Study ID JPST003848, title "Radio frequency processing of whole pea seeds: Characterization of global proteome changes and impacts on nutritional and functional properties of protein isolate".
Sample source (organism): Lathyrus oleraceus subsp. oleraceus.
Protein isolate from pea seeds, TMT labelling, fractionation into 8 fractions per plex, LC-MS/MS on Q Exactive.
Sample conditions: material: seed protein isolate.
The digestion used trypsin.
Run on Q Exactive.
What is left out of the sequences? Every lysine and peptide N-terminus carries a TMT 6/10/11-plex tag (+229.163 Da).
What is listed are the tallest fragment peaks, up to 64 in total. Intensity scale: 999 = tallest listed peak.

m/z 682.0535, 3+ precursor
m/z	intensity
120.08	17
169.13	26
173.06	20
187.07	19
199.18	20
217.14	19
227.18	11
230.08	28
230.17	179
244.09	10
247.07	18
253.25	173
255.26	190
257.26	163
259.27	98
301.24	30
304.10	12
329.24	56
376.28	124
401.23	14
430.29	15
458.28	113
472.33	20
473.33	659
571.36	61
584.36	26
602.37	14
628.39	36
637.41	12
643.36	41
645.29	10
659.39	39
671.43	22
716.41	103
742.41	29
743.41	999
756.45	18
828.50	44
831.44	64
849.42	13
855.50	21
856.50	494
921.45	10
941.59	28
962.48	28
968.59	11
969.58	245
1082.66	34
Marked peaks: y1 +K = 376.28, y2 +P = 473.33, y3 +E = 602.37, y4 +G = 659.39, y5 +G = 716.41, y6 +D = 831.44, y7 +M = 962.48, b1 +V = 329.24, b2 +E = 458.28, b3 +L = 571.36, b4 +G = 628.39, b5 +D = 743.41, b6 +I = 856.50, b7 +L = 969.58, b8 +L = 1082.66, y3-H2O = 584.36, a1 = 301.24, a2 = 430.29, a6 = 828.50, a7 = 941.59, int(GD) = 173.06, int(GE) = 187.07, int(IL-CO) = 199.18, int(IL) = 227.18, int(DGG) = 230.08, int(GGE) = 244.09, int(MD) = 247.07, int(MDG) = 304.10, whole tag = 230.17
Proposed peptide: VELGDILLMDGGEPK
Estimated confidence: 99%
PTMs: only the fixed ones | Formula: C85[13C]8H156N18[15N]2O28S | Calculated monoisotopic mass: 2043.1328 Da | Error: +2.9 ppm | Bonds covered: 14 of 14 | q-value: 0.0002 | Source protein: glutamate N-acetyltransferase (KIW84_061833, A0A9D4W3I3) | Position in protein: 433-447 | Order taken from the database: none